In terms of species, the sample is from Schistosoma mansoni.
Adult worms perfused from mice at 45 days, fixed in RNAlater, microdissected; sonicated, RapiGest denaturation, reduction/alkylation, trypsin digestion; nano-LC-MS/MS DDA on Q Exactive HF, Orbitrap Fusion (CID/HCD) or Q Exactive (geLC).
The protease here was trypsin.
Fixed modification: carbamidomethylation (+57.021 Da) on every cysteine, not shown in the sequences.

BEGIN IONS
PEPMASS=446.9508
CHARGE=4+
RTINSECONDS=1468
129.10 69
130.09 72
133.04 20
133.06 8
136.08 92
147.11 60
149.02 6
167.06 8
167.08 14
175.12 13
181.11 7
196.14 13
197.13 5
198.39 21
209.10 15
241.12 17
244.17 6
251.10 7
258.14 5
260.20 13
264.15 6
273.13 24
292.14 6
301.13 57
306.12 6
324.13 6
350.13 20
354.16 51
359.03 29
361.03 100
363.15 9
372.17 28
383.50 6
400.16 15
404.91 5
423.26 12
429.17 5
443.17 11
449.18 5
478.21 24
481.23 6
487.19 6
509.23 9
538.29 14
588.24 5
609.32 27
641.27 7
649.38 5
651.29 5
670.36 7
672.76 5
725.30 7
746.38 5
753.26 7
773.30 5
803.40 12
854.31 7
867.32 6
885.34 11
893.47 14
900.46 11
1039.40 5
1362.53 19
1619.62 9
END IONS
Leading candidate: HYAHTDCPGHADYIK (confidence 99%)
Mods: only the fixed ones; Molecular formula: C78H109N23O24S; Calculated monoisotopic mass: 1783.7737 Da; Precursor mass error: +0.2 ppm; Explained intensity: 67%; Bond coverage: 12 of 14; Protein: Elongation factor Tu (G4V780); Protein positions: 111-125; Protein's organism: Schistosoma mansoni; Order taken from the database: H1-Y2, T5-D6
Peaks accounted for:
129.10,y1-18
130.09,y1-17
133.04,imm. C(cam)
136.08,imm. Y
147.11,y1
181.11,internal-AH-28
209.10,internal-AH
260.20,y2
273.13,a2
292.14,internal-PGH
301.13,b2
324.13,internal-HAD
350.13,internal-ADY
354.16,b3-18
363.15,b6(2+)
372.17,b3
423.26,y3
443.17,b7(2+)
478.21,internal-PGHAD
481.23,a4
509.23,b4
538.29,y4
609.32,y5
641.27,internal-PGHADY
672.76,b12-18(2+)
725.30,b6
746.38,y6
803.40,y7
867.32,b7-18
885.34,b7
900.46,y8
1039.40,b9
1362.53,b12